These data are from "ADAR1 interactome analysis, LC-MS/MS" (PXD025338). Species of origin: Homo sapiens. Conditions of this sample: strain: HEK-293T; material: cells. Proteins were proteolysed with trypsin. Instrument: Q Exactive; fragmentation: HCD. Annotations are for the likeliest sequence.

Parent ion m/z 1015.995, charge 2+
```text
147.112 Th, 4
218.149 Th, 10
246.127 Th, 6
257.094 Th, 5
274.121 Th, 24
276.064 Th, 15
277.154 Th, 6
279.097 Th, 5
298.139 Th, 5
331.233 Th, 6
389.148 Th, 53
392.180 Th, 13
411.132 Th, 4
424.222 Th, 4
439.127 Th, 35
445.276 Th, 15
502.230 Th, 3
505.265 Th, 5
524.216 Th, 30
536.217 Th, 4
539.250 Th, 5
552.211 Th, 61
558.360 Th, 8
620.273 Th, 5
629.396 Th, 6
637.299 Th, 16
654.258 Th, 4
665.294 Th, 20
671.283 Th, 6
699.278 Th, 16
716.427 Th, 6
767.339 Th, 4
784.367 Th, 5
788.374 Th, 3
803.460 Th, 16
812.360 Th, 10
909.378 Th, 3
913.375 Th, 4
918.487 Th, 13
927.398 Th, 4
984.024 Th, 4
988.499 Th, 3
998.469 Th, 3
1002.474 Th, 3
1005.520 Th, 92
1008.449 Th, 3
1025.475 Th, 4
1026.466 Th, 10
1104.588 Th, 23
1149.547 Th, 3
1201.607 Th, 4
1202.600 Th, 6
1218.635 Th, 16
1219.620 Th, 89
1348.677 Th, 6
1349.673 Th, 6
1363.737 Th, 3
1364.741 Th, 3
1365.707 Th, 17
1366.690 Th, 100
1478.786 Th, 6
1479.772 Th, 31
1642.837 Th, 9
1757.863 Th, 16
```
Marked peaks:
ion	m/z
y1	147.112
y2	218.149
y3	331.233
y4	445.276
y5	558.360
y6	629.396
y7	716.427
y8	803.460
y9	918.487
y10	1005.520
y11	1104.588
y12	1219.620
y13	1366.690
y14	1479.772
y15	1642.837
y16	1757.863
b2	274.121
b3	389.148
b4	552.211
b5	665.294
b6	812.360
b7	927.398
b8	1026.466
y10-17	988.499
y12-18	1201.607
y13-18	1348.677
b7-18	909.378
b8-18	1008.449
a2	246.127
a4	524.216
a5	637.299
a6	784.367
a8	998.469
internal C[+57.0215]D	276.064
internal YL	277.154
internal DY	279.097
internal DYL	392.180
internal YLF	424.222
internal C[+57.0215]DY	439.127
internal DYLF	539.250
y13-18 isotope	1349.673
Candidates, best first:
  IC[+57.0215]DYLFN[+0.9840]VSDSSALNLAK, 99%
Calculated mass: 2029.9667 Da
Matched intensity: 85%
Protein's organism: Homo sapiens
Precursor neutral mass: 2029.975 Da
Stretches of unproven order: I1-C2